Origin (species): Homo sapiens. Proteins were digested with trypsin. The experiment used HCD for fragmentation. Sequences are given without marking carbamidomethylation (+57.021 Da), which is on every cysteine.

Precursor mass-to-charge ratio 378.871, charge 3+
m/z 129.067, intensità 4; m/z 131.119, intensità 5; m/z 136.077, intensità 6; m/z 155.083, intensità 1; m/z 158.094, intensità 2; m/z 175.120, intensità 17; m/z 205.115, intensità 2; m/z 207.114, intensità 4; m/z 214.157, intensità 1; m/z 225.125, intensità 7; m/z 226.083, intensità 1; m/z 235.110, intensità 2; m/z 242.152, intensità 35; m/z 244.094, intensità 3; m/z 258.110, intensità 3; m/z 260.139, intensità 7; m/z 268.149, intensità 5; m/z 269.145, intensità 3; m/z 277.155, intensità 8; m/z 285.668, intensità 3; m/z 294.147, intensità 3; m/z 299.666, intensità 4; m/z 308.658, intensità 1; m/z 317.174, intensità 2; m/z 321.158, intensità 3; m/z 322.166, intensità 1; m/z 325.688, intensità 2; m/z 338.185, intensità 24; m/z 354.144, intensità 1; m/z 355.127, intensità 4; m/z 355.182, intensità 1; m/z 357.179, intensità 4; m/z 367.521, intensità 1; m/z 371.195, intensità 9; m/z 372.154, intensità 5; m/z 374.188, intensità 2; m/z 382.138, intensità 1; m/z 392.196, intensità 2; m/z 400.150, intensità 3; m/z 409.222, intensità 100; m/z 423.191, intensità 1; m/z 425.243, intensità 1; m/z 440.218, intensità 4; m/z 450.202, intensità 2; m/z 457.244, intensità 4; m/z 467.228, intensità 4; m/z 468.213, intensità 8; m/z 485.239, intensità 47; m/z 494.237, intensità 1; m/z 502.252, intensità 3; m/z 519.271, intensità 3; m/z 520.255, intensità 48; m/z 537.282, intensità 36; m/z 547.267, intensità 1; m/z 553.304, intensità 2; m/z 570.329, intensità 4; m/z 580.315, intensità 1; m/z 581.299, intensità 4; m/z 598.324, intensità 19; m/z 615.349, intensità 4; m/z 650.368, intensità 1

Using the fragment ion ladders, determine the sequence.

Precursor m/z 378.871 at 3+ works out to 1133.591 Da neutral mass.

y ladder as read from the C-terminus, with water plus a proton (19.018) as the base:
y1 175.120: +156.102 = R
y2 338.185: +163.065 = Y
y3 409.222: +71.037 = A
y4 537.282: +128.060 = Q
y5 650.368: +113.086 = L/I
Going from the last y ion to the whole peptide (MH+): 484.23 = a stretch of undetermined residues

From a start of one proton (1.007), the b ions read from the N-terminal end:
b2 242.152: +241.145 = a gap that could be L/I + Q
b3 371.195: +129.043 = E
b4 485.239: +114.044 = N
b5 598.324: +113.085 = L/I

The steps fix <241.145>ENLQAYR, where a mass stands for residues that they leave open. Each L may be isoleucine.

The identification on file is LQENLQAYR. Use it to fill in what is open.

241.145 = LQ (calculated 241.143)
Total: 1133.583 Da calculated, 1133.591 Da from the precursor.

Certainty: 0.99
Annotation: y3 at 409.222 | y4-NH3 at 520.255 | b4 at 485.239 | y4 at 537.282 | b2 at 242.152 | y2 at 338.185 | b5 at 598.324 | y1 at 175.120 | b3 at 371.195 | b4-NH3 at 468.213 | b2-NH3 at 225.125 | imm. Y at 136.077 | int. QEN at 372.154 | b5-NH3 at 581.299 | a5 at 570.329 | b4-H2O at 467.228 | int. AY-CO at 207.114 | int. ENL at 357.179 | a4 at 457.244 | y2-NH3 at 321.158 | int. EN at 244.094 | y8-H2O++ at 502.252 | int. QE at 258.110 | y4-H2O at 519.271 | y4++ at 269.145 | y1-NH3 at 158.094 | y5-NH3++ at 317.174 | y3++ at 205.115 | y3-NH3 at 392.196 | y5++ at 325.688 | int. AY at 235.110 | int. EN-H2O at 226.083 | b5-H2O at 580.315 | a2 at 214.157 | int. QEN-H2O at 354.144 | y5 at 650.368